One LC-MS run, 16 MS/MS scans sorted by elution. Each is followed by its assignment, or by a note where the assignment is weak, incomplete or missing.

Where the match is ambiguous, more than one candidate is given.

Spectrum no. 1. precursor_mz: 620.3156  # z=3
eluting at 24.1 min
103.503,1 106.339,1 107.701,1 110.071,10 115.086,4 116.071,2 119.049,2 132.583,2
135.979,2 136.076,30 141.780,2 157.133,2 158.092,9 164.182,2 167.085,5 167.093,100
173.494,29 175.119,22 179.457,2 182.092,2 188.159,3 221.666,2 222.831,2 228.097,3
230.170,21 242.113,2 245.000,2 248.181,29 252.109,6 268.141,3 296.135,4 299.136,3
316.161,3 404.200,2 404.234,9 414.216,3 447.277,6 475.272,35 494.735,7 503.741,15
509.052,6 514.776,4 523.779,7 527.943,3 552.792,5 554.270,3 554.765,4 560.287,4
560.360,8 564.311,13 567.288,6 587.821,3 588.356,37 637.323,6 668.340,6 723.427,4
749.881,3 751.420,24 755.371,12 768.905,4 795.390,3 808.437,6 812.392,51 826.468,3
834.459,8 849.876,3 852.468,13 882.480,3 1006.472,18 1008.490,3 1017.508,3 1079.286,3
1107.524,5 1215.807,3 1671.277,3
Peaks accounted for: no ion series assigned
Assignment: no peptide assigned

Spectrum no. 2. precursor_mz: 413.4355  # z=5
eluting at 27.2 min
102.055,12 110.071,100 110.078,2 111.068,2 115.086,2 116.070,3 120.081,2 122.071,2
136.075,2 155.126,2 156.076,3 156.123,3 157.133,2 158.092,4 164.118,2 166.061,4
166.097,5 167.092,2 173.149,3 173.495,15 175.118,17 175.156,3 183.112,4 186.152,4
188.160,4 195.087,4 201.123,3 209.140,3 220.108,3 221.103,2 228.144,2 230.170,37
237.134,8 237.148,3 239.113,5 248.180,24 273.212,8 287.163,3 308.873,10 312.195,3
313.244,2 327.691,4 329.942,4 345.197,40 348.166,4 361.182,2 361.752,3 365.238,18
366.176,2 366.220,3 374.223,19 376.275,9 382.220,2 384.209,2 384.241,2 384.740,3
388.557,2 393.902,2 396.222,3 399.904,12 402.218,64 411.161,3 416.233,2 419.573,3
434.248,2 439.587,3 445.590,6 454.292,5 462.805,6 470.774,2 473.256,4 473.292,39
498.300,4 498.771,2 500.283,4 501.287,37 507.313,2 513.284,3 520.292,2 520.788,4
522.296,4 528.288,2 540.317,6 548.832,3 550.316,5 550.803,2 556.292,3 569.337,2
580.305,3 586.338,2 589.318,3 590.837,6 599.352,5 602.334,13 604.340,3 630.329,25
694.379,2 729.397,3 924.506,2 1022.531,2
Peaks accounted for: no ion series assigned
Assignment: unidentified

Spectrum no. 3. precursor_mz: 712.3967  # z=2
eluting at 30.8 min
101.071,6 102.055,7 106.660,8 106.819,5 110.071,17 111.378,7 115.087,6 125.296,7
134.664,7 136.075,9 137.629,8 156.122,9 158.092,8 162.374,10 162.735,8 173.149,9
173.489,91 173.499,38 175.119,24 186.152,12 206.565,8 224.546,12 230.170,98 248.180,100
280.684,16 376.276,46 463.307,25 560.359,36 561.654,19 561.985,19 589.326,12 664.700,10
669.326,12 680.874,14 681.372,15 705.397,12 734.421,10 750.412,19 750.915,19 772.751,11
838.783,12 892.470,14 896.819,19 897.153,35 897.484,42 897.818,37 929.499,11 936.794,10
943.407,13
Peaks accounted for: no ion series assigned
Assignment: none found

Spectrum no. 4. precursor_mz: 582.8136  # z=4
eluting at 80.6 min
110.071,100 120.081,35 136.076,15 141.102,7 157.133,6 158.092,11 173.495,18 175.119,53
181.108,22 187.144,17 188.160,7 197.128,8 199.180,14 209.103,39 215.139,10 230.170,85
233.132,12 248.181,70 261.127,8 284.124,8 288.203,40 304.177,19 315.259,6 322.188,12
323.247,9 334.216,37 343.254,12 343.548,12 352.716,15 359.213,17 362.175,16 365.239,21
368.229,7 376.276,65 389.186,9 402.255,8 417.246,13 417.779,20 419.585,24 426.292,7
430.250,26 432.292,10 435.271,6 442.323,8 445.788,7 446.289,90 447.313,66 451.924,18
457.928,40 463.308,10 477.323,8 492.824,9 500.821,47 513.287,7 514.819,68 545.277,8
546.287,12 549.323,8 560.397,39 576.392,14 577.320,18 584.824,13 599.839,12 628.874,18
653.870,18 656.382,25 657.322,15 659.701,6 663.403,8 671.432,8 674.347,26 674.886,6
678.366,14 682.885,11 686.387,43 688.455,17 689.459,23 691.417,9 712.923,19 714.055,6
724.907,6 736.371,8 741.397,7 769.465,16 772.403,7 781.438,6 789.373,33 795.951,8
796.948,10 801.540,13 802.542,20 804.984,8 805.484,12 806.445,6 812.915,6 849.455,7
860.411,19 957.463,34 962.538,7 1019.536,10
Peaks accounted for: no ion series assigned
Assignment: no confident match

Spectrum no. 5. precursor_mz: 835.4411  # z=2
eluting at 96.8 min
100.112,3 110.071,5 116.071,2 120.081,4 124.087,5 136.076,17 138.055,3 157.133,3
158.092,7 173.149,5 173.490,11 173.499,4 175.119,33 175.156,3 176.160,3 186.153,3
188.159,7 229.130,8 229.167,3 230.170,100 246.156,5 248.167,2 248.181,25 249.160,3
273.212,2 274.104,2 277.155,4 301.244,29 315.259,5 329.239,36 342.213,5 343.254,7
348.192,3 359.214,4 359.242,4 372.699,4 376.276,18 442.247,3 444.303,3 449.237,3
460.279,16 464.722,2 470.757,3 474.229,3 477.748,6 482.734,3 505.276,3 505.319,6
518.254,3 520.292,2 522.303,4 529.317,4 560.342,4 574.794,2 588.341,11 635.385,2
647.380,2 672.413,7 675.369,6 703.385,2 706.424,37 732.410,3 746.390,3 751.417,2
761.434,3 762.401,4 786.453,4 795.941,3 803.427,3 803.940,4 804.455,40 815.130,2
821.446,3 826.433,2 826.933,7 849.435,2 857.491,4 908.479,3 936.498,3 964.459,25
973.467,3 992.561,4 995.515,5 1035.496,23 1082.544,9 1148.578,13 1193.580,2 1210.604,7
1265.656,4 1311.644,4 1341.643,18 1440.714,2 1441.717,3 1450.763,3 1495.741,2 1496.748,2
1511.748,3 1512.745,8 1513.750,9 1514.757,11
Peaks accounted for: 158.092 (y1-NH3), 175.119 (y1), 230.170 (whole tag), 301.244 (a1), 329.239 (b1), 460.279 (b2), 560.342 (a3), 588.341 (b3), 675.369 (b4), 826.433 (precursor-H2O++), 826.933 (precursor-NH3++), 973.467 (b7-H2O), 995.515 (y6), 1082.544 (y7), 1193.580 (y8-NH3), 1210.604 (y8), 1341.643 (y9)
Assignment: [+229.1629]-VMQSNDSM[+15.9949]K[+229.1629]R (0.30)

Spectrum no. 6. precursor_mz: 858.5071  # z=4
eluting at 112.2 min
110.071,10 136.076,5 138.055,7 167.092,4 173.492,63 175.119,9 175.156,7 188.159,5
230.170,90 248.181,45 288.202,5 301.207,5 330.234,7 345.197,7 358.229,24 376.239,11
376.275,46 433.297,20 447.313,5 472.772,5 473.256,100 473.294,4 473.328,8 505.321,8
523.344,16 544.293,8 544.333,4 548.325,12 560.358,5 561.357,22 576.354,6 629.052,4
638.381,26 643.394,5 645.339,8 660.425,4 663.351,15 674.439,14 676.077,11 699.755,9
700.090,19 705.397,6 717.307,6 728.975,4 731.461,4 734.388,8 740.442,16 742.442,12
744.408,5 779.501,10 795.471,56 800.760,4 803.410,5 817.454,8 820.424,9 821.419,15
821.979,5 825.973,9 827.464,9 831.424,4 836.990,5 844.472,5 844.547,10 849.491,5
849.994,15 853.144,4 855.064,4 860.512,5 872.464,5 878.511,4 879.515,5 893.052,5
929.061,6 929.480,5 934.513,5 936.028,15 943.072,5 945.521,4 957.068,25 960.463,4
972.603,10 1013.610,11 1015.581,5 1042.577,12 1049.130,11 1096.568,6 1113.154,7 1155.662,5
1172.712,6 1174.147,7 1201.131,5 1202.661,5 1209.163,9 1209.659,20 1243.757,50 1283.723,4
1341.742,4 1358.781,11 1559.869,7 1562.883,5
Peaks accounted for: no ion series assigned
Assignment: no confident match

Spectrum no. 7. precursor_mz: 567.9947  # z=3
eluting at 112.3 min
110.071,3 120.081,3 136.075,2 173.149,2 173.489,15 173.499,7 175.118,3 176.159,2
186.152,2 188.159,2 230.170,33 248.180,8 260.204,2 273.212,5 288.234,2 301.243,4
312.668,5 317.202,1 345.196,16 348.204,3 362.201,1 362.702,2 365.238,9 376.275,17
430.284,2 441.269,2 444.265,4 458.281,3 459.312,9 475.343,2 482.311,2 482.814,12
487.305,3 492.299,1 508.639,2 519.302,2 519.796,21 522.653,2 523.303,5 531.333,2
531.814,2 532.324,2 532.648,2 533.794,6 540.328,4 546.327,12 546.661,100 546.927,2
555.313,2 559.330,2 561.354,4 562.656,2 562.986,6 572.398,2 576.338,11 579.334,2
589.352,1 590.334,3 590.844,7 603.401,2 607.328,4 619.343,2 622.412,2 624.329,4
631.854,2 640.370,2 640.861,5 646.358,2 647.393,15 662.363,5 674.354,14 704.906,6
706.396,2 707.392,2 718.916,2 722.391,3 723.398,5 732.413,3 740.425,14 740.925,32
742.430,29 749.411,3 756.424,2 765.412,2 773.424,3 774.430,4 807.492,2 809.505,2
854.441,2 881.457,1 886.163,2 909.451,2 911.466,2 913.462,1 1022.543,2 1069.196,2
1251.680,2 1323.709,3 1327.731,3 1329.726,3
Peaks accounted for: no ion series assigned
Assignment: no confident match

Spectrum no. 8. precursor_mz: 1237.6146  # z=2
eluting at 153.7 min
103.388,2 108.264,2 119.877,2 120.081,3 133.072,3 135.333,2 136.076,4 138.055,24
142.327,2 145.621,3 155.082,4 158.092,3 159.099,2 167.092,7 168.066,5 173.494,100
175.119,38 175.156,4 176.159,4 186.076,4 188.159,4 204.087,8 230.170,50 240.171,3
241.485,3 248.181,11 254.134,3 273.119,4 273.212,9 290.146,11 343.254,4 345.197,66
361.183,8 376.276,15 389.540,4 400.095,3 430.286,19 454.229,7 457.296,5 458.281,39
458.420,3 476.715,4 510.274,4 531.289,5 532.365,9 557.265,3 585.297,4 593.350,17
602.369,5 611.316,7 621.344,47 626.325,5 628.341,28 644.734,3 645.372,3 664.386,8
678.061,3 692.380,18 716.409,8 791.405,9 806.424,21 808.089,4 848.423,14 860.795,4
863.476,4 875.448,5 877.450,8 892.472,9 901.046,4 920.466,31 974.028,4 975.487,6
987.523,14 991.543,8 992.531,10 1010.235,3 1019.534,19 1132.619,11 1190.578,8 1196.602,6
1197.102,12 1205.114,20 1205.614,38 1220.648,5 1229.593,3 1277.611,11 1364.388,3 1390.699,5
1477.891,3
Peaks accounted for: no ion series assigned
Assignment: no peptide assigned
Several fragments fit a peptide of similar m/z: [+229.1629]-DLYANNVLSGGTTM[+15.9949]YPGIADR (2+, m/z 1237.11): 175.119 (y1), 290.146 (y2), 361.183 (y3), 458.281 (b2), 531.289 (y5), 621.344 (b3), 628.341 (y6), 692.380 (b4), 791.405 (y7), 806.424 (b5), 920.466 (b6), 1019.534 (b7), 1132.619 (b8)

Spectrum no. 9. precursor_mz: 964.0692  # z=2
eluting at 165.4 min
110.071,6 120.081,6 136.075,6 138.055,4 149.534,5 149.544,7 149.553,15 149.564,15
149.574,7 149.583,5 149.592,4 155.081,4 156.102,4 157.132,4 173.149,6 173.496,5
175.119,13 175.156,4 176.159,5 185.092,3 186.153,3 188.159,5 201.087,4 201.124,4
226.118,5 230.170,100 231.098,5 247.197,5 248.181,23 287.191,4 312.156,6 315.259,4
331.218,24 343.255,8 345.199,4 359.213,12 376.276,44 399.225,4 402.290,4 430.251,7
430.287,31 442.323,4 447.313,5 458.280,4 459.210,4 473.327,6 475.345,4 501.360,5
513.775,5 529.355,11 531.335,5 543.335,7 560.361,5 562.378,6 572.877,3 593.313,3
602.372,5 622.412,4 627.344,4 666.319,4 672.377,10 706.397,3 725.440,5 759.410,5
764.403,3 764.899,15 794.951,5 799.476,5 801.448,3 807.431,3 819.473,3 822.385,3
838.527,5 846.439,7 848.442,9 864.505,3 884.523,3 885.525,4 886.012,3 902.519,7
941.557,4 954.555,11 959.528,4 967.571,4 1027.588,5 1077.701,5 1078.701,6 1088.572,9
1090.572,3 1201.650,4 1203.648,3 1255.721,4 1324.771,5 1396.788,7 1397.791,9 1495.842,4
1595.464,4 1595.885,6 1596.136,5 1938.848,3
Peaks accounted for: no ion series assigned
Assignment: not identified
Several fragments fit a peptide of similar m/z: [+229.1629]-TVTAMDVVYALK[+229.1629]R (2+, m/z 963.07): 175.119 (y1), 430.287 (b2), 531.335 (b3), 602.372 (b4), 848.442 (b6), 1077.701 (y7), 1495.842 (y11)

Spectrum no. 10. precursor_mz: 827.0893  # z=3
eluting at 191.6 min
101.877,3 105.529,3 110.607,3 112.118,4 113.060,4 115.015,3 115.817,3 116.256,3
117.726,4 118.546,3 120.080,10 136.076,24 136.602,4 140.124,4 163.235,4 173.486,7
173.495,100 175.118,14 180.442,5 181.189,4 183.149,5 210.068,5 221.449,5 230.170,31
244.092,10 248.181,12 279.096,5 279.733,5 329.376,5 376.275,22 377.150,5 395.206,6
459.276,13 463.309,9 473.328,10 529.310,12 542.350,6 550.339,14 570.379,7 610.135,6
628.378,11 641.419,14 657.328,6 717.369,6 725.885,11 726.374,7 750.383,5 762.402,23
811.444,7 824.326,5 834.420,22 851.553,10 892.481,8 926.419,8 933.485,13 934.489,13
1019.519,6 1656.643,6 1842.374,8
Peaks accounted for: no ion series assigned
Assignment: unidentified

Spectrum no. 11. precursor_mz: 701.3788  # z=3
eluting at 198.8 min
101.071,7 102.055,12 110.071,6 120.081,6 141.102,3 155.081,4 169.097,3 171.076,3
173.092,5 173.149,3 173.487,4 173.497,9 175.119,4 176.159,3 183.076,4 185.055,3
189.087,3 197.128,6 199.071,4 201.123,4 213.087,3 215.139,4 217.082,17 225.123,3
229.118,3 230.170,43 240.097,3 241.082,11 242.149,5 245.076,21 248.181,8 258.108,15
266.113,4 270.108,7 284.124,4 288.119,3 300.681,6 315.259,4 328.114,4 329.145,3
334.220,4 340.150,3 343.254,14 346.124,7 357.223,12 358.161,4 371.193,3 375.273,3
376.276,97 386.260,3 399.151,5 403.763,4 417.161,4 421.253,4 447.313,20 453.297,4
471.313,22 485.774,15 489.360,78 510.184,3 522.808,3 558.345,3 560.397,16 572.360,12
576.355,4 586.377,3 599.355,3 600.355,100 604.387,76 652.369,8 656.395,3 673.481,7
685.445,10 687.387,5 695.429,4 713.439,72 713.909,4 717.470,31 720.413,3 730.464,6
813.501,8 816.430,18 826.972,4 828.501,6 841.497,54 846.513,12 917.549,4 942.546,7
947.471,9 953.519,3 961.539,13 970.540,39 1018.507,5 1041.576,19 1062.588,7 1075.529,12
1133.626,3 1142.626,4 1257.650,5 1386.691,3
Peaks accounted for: no ion series assigned
Assignment: unassigned
Several fragments fit a peptide of similar m/z: [+229.1629]-LQELQEATDELDLK[+229.1629] (3+, m/z 701.72): 376.276 (y1), 471.313 (b2), 489.360 (y2), 600.355 (b3), 604.387 (y3), 713.439 (b4), 717.470 (y4), 841.497 (b5), 846.513 (y5), 961.539 (y6), 970.540 (b6), 1041.576 (b7), 1062.588 (y7), 1133.626 (y8), 1142.626 (b8), 1257.650 (b9), 1386.691 (b10)

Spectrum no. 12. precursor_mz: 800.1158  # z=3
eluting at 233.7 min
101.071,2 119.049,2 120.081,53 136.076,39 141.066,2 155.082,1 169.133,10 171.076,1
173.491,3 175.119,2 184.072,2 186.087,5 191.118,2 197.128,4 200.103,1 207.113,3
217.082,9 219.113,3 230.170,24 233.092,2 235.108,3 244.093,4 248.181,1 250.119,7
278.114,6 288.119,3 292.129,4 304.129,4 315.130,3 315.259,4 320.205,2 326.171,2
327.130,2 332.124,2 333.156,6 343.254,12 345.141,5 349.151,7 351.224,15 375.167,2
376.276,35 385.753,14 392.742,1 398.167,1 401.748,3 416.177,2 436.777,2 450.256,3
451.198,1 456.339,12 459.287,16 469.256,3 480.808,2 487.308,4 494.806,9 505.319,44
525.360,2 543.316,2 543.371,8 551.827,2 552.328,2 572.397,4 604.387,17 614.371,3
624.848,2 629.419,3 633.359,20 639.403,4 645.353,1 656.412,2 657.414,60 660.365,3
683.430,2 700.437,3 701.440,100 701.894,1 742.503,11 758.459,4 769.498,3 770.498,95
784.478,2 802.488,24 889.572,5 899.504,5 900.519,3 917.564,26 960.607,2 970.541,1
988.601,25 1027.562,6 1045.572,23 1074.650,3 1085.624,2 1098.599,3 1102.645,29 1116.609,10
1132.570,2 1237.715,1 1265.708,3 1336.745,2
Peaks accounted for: no ion series assigned
Assignment: unknown

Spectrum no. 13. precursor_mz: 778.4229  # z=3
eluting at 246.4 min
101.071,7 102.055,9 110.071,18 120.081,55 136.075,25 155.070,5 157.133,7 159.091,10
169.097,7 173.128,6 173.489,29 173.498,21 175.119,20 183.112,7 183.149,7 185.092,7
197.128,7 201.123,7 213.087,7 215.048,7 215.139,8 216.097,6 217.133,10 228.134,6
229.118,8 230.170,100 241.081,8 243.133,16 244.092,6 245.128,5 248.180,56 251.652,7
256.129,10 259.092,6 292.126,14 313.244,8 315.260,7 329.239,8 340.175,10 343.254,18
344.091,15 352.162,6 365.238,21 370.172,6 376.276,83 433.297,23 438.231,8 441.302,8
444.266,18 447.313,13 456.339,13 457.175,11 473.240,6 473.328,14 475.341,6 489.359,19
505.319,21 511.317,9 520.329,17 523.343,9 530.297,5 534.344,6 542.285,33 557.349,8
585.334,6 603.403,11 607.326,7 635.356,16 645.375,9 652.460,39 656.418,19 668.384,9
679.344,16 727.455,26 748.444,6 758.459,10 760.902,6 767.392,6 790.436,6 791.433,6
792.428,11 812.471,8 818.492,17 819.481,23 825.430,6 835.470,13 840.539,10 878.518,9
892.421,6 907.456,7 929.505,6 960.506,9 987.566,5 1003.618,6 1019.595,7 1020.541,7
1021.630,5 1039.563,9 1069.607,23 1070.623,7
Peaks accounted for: 101.071 (immonium Q), 102.055 (immonium E), 136.075 (immonium Y), 185.092 (b2), 228.134 (a3), 230.170 (whole tag), 256.129 (b3), 376.276 (y1), 505.319 (y2), 668.384 (y3), 878.518 (y5), 1039.563 (y17++)
Assignment: [+42.0106]-AAAAQLSLTQLSSGNPLYEK[+229.1629] (0.55)

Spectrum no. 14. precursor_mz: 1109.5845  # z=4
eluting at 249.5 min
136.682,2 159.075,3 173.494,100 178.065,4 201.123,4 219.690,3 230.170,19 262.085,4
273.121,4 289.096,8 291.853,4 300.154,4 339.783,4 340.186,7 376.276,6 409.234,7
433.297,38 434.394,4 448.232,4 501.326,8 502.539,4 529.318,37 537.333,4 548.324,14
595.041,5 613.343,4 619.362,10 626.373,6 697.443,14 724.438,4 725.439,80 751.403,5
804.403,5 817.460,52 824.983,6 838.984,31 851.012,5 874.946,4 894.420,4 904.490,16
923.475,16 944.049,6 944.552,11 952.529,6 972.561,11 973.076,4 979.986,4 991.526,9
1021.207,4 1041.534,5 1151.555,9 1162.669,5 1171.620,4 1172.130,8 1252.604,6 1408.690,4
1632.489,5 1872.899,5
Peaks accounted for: no ion series assigned
Assignment: none found
Several fragments fit a peptide of similar m/z: [+229.1629]-EGIPVPPPDTSK[+229.1629]PLGPDDAIDALSLDLTC[+57.0215]SSPTADGK[+229.1629] (4+, m/z 1109.33): 376.276 (y1), 433.297 (y2), 529.318 (b3), 548.324 (y3), 619.362 (y4), 626.373 (b4), 725.439 (b5), 817.460 (y6), 904.490 (y7), 991.526 (y8), 1151.555 (y9), 1252.604 (y10)

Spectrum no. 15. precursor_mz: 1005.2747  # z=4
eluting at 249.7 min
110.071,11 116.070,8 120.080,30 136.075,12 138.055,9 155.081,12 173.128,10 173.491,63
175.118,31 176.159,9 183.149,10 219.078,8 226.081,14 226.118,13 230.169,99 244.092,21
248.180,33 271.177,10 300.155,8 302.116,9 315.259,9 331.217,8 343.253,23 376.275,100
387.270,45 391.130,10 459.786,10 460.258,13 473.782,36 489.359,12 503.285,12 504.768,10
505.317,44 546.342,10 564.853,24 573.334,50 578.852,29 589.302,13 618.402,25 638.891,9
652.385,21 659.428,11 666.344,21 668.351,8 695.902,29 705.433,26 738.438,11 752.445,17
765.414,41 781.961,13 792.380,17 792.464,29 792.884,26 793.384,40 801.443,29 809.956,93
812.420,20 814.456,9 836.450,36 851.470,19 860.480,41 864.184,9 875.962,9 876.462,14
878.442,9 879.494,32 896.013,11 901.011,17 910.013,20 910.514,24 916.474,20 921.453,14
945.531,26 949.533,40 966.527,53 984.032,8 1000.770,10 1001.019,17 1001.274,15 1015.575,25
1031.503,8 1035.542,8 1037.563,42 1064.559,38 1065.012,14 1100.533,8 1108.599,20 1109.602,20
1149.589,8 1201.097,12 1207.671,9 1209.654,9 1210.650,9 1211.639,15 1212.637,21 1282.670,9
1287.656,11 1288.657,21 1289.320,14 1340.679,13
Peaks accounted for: no ion series assigned
Assignment: unidentified

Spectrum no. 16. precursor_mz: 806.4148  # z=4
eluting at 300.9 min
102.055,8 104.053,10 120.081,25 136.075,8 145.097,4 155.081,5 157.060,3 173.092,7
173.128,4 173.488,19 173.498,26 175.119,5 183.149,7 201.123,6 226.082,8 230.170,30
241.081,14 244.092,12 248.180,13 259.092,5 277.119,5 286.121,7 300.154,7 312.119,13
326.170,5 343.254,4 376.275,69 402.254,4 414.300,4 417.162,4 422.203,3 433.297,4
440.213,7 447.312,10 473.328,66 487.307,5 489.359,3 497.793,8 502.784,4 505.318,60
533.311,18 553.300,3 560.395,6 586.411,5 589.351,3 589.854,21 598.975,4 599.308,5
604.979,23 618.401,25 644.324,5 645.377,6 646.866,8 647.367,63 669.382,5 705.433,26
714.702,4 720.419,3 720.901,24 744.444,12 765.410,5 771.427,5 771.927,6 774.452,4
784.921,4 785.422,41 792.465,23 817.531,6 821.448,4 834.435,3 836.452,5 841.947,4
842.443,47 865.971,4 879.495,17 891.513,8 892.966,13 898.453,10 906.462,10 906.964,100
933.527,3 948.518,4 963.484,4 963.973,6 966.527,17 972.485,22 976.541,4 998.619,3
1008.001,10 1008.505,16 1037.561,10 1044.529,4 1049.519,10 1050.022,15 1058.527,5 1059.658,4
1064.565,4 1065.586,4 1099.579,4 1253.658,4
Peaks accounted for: no ion series assigned
Assignment: no peptide assigned

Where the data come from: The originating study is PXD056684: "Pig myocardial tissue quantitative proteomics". Species of origin: Sus scrofa domesticus. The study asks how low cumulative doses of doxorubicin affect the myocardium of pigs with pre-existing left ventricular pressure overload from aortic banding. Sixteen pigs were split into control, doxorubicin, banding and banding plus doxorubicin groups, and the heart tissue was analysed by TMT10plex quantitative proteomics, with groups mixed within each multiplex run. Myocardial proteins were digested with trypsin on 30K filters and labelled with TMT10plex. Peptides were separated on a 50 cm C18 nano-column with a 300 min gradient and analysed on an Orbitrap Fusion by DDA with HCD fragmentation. Conditions of this sample: strain: Large White; material: myocardial tissue. Enzyme: trypsin. MS2 spectra: HCD, acquired on Orbitrap Fusion.